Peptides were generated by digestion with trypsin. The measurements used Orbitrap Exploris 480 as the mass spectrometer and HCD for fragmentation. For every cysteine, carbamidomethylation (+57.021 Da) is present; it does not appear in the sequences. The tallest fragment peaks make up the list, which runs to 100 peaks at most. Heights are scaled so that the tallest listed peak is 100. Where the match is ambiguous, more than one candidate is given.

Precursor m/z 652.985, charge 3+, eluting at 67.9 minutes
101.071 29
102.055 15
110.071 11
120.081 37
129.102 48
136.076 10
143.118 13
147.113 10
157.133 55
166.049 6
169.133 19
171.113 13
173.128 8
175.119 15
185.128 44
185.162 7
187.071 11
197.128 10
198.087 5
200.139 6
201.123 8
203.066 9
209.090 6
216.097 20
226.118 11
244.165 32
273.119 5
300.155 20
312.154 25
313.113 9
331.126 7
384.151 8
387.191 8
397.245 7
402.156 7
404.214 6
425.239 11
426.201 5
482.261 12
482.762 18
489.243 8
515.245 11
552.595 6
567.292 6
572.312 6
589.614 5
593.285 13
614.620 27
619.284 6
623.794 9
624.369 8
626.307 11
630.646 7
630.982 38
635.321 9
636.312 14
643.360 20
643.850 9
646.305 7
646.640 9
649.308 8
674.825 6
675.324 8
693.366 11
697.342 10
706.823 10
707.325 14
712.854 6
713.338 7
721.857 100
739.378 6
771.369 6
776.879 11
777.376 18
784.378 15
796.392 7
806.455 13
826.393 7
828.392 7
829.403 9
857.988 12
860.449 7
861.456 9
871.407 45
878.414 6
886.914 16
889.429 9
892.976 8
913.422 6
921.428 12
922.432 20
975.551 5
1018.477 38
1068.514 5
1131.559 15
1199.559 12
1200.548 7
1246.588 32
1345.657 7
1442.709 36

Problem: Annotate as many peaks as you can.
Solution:
721.857 → y13^2+
157.133 → a2
129.102 → y1-18
871.407 → y8
185.128 → b2
1018.477 → y9
120.081 → immonium F
1442.709 → y13
1246.588 → y11
244.165 → y2
101.071 → immonium Q
312.154 → int(PVD)
300.155 → b3
922.432 → y17^2+
216.097 → int(SQ)
169.133 → int(PV-28)
777.376 → y14-17^2+
886.914 → y16^2+
1131.559 → y10
784.378 → y7
425.239 → int(PVDL)
187.071 → int(AD)
626.307 → y5
515.245 → b5
226.118 → int(QP)
776.879 → y14-18^2+
110.071 → immonium H
197.128 → int(PV)
147.113 → y1
697.342 → y6
313.113 → int(DSQ-18)
623.794 → y11^2+
203.066 → int(DS)
829.403 → y15^2+
489.243 → y4
387.191 → b4
1345.657 → y12
713.338 → y13-17^2+
331.126 → int(DSQ)
826.393 → b8
913.422 → y17-18^2+
712.854 → y13-18^2+
198.087 → int(SQ-18)

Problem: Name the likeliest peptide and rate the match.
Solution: IADSQPVDLFSSAHNMPK
Conf.: 99%
Next best: -

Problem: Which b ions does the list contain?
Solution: b2, b3, b4, b5 and b8.

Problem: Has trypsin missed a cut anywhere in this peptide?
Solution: No missed cleavages.